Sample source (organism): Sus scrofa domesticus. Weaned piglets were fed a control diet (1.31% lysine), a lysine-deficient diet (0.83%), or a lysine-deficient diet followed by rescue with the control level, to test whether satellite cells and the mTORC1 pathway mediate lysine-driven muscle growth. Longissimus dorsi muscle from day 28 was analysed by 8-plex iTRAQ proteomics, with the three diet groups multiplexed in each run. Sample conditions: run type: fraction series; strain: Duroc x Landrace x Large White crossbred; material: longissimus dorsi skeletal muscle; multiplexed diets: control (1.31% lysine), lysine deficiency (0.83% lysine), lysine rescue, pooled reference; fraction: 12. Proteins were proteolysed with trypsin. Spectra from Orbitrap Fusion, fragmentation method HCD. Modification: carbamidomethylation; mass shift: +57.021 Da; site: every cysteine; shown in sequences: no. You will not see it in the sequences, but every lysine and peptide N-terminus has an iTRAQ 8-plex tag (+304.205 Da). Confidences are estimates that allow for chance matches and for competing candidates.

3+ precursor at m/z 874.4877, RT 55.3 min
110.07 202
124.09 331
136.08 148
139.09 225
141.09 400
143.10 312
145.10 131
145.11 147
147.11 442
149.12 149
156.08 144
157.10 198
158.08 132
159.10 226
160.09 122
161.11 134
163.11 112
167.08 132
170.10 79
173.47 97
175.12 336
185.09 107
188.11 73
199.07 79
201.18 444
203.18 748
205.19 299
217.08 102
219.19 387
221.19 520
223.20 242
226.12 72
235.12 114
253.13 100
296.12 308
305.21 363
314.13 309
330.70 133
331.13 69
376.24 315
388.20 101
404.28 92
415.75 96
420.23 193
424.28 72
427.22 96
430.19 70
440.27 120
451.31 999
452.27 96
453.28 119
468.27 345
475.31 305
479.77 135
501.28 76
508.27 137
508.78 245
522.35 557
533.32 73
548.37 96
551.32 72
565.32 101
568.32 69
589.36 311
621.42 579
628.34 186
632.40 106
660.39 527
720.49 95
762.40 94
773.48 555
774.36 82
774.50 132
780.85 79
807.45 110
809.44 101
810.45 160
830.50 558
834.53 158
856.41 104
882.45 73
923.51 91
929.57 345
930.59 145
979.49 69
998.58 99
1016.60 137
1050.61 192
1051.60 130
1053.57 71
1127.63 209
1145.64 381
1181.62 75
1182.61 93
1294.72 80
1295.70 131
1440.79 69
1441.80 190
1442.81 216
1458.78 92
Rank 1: AVNAIGVSEPSEISENVVAK, secure, 99%
Mods: only the fixed ones | Chemical formula: C100[13C]14H193N29[15N]2O38 | Calculated monoisotopic mass: 2620.4533 Da | Precursor error: -4.6 ppm | Share of listed intensity explained: 37% | Neutral mass: 2620.441 Da | Residues whose order the peaks leave open: P10-E12, S14-E15
Assigned peaks:
mz,ion
296.12,internal SEP-H2O
314.13,internal SEP
331.13,internal SEN
376.24,b1
427.22,internal PSEI
430.19,internal SENV
451.31,y1
475.31,b2
522.35,y2
589.36,b3
621.42,y3
632.40,a4
660.39,b4
720.49,y4
773.48,b5
830.50,b6
834.53,y5
929.57,b7
998.58,b8-H2O
1016.60,b8
1050.61,y7
1127.63,b9-H2O
1145.64,b9
1458.78,b12